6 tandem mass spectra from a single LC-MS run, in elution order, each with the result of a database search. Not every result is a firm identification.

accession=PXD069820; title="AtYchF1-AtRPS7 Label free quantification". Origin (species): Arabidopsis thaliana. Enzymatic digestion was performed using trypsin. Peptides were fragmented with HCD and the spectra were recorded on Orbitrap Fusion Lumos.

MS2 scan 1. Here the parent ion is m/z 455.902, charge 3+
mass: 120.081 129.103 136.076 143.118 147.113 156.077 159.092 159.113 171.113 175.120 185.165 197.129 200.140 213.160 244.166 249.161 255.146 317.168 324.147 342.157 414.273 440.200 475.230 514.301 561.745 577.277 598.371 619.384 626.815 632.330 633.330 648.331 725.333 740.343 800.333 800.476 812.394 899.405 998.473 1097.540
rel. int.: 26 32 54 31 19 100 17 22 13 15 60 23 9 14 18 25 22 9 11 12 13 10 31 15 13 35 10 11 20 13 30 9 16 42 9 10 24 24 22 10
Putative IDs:
- IVGFHGQASDVVH (almost certain, 99%)
Peaks accounted for:
m/z 156.077: y1
m/z 255.146: y2
m/z 812.394: y8
m/z 475.230: y9^2+
m/z 577.277: y11^2+
m/z 626.815: y12^2+
m/z 213.160: b2
m/z 185.165: a2
m/z 342.157: internal-GFH
m/z 120.081: immonium F

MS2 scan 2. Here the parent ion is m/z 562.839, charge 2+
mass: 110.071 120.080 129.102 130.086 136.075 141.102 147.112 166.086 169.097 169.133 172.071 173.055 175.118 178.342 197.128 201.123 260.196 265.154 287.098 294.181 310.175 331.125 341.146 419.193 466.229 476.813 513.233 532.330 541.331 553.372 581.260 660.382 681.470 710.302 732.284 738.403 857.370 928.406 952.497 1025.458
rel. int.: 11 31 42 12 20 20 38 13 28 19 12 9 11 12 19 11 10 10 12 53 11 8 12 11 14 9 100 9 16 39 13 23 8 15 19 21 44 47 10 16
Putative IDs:
- [+43.0058]-EGTLKPPVIK (highly likely, 85%)
Peaks accounted for:
m/z 147.112: y1
m/z 260.196: y2
m/z 553.372: y5
m/z 681.470: y6
m/z 476.813: y9^2+
m/z 173.055: b1
m/z 331.125: b3
m/z 129.102: y1-H2O
m/z 130.086: y1-NH3

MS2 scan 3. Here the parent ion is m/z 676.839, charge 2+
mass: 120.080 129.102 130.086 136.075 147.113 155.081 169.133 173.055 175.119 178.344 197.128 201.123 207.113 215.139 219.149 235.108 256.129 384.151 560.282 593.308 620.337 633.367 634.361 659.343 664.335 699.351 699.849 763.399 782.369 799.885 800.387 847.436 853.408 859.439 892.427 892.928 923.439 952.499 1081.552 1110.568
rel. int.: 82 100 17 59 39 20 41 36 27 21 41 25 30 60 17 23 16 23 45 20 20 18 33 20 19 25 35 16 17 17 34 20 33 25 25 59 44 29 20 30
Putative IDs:
- [+43.0058]-EVENSISEFKK (about even, 40%)
- DIPNLTFEEFK (less likely, 15%)
The fragments do not clearly separate these candidates.
Peaks accounted for for the leading candidate:
m/z 147.113: y1
m/z 952.499: y8
m/z 1081.552: y9
m/z 173.055: b1
m/z 129.102: y1-H2O
m/z 130.086: y1-NH3
m/z 620.337: y5-H2O
m/z 120.080: immonium F

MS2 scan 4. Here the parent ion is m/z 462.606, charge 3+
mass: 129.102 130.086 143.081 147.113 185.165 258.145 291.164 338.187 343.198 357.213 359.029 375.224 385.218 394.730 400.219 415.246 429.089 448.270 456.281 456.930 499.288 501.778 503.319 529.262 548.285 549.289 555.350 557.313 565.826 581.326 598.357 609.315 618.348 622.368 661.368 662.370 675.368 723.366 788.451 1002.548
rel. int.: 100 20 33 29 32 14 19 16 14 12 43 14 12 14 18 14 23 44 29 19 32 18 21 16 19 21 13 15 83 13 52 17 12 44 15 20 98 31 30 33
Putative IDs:
- [+43.0058]-VIKDVLGDKVEK (highly likely, 90%)
Peaks accounted for:
m/z 147.113: y1
m/z 375.224: y3
m/z 503.319: y4
m/z 618.348: y5
m/z 675.368: y6
m/z 338.187: y6^2+
m/z 788.451: y7
m/z 394.730: y7^2+
m/z 1002.548: y9
m/z 501.778: y9^2+
m/z 565.826: y10^2+
m/z 622.368: y11^2+
m/z 415.246: y11^3+
m/z 143.081: b1
m/z 499.288: b4
m/z 598.357: b5
m/z 129.102: y1-H2O
m/z 130.086: y1-NH3
m/z 258.145: y2-H2O
m/z 357.213: y3-H2O
m/z 557.313: y10-NH3^2+
m/z 581.326: b5-NH3
m/z 456.930: prec-NH3^3+
m/z 343.198: internal-KDV
m/z 400.219: internal-GDKV
m/z 456.281: internal-IKDV

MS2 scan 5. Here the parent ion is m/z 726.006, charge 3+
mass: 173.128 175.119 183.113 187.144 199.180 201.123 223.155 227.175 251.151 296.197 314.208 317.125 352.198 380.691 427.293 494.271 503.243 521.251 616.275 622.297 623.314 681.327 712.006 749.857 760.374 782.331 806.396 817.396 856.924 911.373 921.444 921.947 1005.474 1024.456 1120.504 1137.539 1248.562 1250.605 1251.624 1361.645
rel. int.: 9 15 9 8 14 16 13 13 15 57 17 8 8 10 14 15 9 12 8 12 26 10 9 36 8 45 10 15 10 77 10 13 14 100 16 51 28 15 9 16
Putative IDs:
- [+43.0058]-GSFETIHIQDSTGHEFATR (more likely than not, 75%)
Peaks accounted for:
m/z 175.119: y1
m/z 494.271: y4
m/z 623.314: y5
m/z 760.374: y6
m/z 380.691: y6^2+
m/z 817.396: y7
m/z 1005.474: y9
m/z 503.243: y9^2+
m/z 1120.504: y10
m/z 1248.562: y11
m/z 1361.645: y12
m/z 681.327: y12^2+
m/z 749.857: y13^2+
m/z 806.396: y14^2+
m/z 856.924: y15^2+
m/z 921.444: y16^2+
m/z 616.275: y11-NH3^2+
m/z 317.125: b3-H2O
m/z 352.198: internal-TIH
m/z 921.947: y16^2+ isotope

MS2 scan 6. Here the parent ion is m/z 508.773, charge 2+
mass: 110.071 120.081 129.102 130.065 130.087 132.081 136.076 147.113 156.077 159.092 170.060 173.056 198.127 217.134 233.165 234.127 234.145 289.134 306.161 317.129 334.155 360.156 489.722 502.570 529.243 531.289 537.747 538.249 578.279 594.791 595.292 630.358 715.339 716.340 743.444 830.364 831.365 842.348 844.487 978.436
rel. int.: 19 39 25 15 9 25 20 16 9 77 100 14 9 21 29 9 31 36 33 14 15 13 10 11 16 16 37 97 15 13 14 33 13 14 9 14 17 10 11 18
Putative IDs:
- GDTIVNELR (highly likely, 85%)
Peaks accounted for:
m/z 531.289: y4
m/z 630.358: y5
m/z 743.444: y6
m/z 844.487: y7
m/z 173.056: b2